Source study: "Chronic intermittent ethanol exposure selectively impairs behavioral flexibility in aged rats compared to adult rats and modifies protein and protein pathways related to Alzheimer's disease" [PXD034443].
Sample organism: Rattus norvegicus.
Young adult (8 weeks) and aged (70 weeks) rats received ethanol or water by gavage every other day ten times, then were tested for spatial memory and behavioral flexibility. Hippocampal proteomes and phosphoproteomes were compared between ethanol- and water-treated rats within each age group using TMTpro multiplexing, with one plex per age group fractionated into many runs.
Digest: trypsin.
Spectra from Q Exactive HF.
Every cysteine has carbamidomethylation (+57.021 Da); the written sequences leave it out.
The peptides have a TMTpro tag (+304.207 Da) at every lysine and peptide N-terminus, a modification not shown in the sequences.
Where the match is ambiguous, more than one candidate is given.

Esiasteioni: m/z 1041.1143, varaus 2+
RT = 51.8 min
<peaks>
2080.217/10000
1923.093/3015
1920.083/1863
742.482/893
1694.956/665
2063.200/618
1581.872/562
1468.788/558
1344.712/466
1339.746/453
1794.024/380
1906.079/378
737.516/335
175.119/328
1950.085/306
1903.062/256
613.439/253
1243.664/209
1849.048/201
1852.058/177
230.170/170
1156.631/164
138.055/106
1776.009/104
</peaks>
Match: KTSGNQDEILVIR, probability 99%
Mods: only the fixed ones; Mass error: +0.1 ppm; Matched intensity: 24%; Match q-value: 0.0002; From protein: Dynamin-1 (Dnm1, P21575)
Fragment ions:
<peaks>
2080.217/10000 <unknown>
1923.093/3015 <unknown>
1920.083/1863 <unknown>
742.482/893 <y6>
1694.956/665 <b10>
2063.200/618 <unknown>
1581.872/562 <b9>
1468.788/558 <b8>
1344.712/466 <y12>
1339.746/453 <b7>
1794.024/380 <b11>
1906.079/378 <unknown>
737.516/335 <b1>
175.119/328 <y1>
1950.085/306 <unknown>
1903.062/256 <unknown>
613.439/253 <y5>
1243.664/209 <y11>
1849.048/201 <unknown>
1852.058/177 <unknown>
230.170/170 <unknown>
1156.631/164 <y10>
138.055/106 <unknown>
1776.009/104 <b11-H2O>
</peaks>